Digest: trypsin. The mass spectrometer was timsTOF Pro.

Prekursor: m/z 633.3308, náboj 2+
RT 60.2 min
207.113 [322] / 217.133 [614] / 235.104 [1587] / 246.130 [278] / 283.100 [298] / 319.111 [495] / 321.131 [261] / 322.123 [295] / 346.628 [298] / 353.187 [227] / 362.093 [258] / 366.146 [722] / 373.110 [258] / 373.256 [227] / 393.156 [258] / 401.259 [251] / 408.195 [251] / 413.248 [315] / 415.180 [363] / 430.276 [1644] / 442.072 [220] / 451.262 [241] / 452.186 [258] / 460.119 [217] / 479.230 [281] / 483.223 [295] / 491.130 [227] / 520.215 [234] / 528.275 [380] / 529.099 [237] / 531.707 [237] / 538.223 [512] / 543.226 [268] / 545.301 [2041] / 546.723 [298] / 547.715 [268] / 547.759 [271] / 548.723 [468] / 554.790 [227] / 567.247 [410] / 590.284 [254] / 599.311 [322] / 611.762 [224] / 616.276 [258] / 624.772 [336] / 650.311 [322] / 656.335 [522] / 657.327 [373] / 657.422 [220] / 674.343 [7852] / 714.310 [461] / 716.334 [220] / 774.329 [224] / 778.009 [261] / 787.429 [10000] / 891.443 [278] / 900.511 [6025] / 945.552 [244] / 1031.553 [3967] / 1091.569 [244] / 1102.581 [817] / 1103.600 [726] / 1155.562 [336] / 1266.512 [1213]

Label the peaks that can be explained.
y(7) 787.43 | y(6) 674.34 | y(8) 900.51 | y(9) 1031.55 | y(5) 545.30 | y(4) 430.28 | b(2) 235.10 | y(10) 1102.58 | b(3) 366.15 | y(6)-H2O 656.34 | y(5)-NH3 528.28 | IEDG internal 415.18 | a(2) 207.11 | y(4)-NH3 413.25 | b(4) 479.23 | y(3) 373.26

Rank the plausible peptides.
YAMLIEDGVVR (almost certain, 99%)

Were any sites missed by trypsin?
None present.

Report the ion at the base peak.
The peak at m/z 787.429 is assigned to y(7), which represents the last 7 residues (IEDGVVR), charge 1+.

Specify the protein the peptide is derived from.
Peroxiredoxin-5 (LOC113038524, A0A6P6IVQ1, Carassius auratus), residues 156 to 166; the same sequence is also encoded elsewhere (other genes: 4).

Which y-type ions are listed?
y3, y4, y5, y6, y7, y8, y9 and y10.